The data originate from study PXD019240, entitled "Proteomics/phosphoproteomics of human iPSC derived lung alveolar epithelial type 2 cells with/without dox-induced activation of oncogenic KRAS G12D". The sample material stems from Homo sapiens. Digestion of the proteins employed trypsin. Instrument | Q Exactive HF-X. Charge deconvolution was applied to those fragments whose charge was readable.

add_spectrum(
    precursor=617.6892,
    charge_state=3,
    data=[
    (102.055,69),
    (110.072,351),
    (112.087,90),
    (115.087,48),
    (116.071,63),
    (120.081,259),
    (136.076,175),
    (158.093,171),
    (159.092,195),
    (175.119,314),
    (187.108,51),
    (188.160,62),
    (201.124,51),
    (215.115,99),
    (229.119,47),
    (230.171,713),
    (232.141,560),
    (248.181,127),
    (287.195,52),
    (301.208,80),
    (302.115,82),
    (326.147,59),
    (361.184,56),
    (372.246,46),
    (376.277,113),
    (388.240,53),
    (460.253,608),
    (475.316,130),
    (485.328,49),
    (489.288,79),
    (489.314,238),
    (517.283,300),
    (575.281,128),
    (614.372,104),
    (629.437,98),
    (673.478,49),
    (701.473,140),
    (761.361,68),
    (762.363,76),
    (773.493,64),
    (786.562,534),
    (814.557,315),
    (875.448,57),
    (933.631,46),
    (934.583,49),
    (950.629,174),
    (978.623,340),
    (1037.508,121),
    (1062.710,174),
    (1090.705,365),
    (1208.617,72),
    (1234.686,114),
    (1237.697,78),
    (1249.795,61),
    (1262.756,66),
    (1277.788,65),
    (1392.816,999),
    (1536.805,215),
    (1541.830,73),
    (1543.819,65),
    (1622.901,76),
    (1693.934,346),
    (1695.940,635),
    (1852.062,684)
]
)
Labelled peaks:
* 175.119 = y1 +R
* 232.141 = y2 +G
* 361.184 = y3 +E
* 460.253 = y4 +V
* 575.281 = y5 +D
* 761.361 = y6 +W
* 1037.508 = y8 +YL
* 287.195 = b1 +[TMT6plex]-G
* 701.473 = b3 +K[TMT6plex]G
* 814.557 = b4 +I
* 489.314 = b5++ +Y
* 1090.705 = b6 +L
* 158.093 = y1-NH3
* 215.115 = y2-NH3
* 673.478 = a3
* 786.562 = a4
* 1062.710 = a6
* 102.055 = immonium E
* 112.087 = immonium R-NH3
* 136.076 = immonium Y
* 159.092 = immonium W
* 230.171 = intact tag
Proposed sequence: [TMT6plex]-GK[TMT6plex]GIYLWDVEGR - secure, 99%
Mods: a TMT 6/10/11-plex tag on the N-terminus and a TMT 6/10/11-plex tag on K2; Chemical formula: C80[13C]8H137N19[15N]2O22; Monoisotopic mass: 1850.0456 Da; Bond coverage: 10 of 11; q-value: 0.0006; Protein's organism: Homo sapiens